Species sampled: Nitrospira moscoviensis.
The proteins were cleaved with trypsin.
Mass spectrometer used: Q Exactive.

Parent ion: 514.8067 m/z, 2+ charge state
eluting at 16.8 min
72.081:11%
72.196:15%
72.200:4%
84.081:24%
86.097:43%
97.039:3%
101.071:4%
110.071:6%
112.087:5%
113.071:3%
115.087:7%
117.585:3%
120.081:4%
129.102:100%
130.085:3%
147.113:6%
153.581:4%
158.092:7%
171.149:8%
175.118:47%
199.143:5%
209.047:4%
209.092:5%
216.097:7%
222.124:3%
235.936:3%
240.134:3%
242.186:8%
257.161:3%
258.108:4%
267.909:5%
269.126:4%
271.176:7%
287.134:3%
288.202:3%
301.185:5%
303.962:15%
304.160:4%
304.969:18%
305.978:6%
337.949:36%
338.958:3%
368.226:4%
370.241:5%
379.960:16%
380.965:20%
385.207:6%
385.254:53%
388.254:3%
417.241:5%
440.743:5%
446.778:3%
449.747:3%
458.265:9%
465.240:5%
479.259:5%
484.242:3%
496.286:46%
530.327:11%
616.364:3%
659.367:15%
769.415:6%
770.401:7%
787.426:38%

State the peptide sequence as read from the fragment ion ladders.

The uncharged mass of the precursor at m/z 514.8067 (2+) is 1027.599 Da.

y ions in order from the C-terminus, measured from water plus a proton (19.018):
y1 175.118: +156.100 = R
y2 304.160: +129.042 = E
y3 417.241: +113.081 = L/I
y4 530.327: +113.086 = L/I
y5 659.367: +129.040 = E
y6 787.426: +128.059 = Q
Last y -> MH+ (whole peptide): 241.18 = perhaps K + L/I (order unknown)

b series from the N-terminal end, starting value H+ (1.007):
b2 242.186: +241.179 = perhaps K + L/I (order unknown)
b3 370.241: +128.055 = Q

Partial sequence: {241.179}QELLER. L stands for leucine or isoleucine, which have the same mass.

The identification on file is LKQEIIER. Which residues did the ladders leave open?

241.179: LK, 241.179 by calculation
Its calculated mass is 1027.603 Da, and the precursor gives 1027.599.

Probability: 99%
Matched peaks: 84.08 imm. K-NH3, 86.10 imm. L/I, 101.07 imm. Q, 112.09 imm. R-NH3, 158.09 y1-NH3+, 175.12 y1+, 242.19 b2+, 287.13 y2-NH3+, 304.16 y2+, 370.24 b3+, 385.21 y6-H2O++, 417.24 y3+, 449.75 y7-NH3++, 458.27 y7++, 530.33 y4+, 659.37 y5+, 769.42 y6-H2O+, 770.40 y6-NH3+, 787.43 y6+